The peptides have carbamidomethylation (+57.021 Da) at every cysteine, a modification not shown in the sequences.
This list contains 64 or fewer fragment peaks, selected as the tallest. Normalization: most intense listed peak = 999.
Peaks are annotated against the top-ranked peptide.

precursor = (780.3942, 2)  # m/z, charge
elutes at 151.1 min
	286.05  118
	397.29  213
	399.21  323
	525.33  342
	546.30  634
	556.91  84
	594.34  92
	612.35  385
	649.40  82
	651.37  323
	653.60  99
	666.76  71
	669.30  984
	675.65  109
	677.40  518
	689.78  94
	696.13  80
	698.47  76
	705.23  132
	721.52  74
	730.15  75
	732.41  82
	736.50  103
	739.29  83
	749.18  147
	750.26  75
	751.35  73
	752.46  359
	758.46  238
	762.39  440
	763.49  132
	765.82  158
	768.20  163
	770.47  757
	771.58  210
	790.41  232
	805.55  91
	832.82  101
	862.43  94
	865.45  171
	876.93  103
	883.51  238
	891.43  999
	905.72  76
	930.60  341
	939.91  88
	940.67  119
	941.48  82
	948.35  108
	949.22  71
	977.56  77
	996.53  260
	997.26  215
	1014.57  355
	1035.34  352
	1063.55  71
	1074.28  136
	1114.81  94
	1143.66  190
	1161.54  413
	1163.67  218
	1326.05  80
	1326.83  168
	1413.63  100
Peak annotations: 397.29: y3, 525.33: y5, 612.35: y6, 669.30: y7, 770.47: y8, 883.51: y9, 1014.57: y10, 1161.54: y11, 286.05: b2, 399.21: b3, 546.30: b4, 677.40: b5, 790.41: b6, 891.43: b7, 1163.67: b11, 1326.83: b12, 1413.63: b13, 594.34: y6-18, 865.45: y9-18, 996.53: y10-18, 1143.66: y11-18, 930.60: b8-18, 649.40: a5
Interpretation: [+43.0058]-EIIFMITGSGAYSK
ID confidence: strong
Modified residues: carbamylation on the N-terminus
Formula: C70H110N16O22S
Mass error: +2.4 ppm
Matched intensity: 60%
Bond coverage: 11 of 13
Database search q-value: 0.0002
From protein: Peptide chain release factor 1 (prfA, P45872)
Residues: 160-173
Taxon: Bacillus subtilis

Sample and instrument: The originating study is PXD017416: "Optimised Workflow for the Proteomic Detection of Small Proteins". Sampled organism(s): Bacillus subtilis subsp. subtilis str. 168. Experimental condition: strain: 168 trp+; material: cells; extract: Lys-C digest; method: LTQ Orbitrap Elite, CID. Fragmentation: CID. Expect fragment mass errors of up to 0.5 m/z.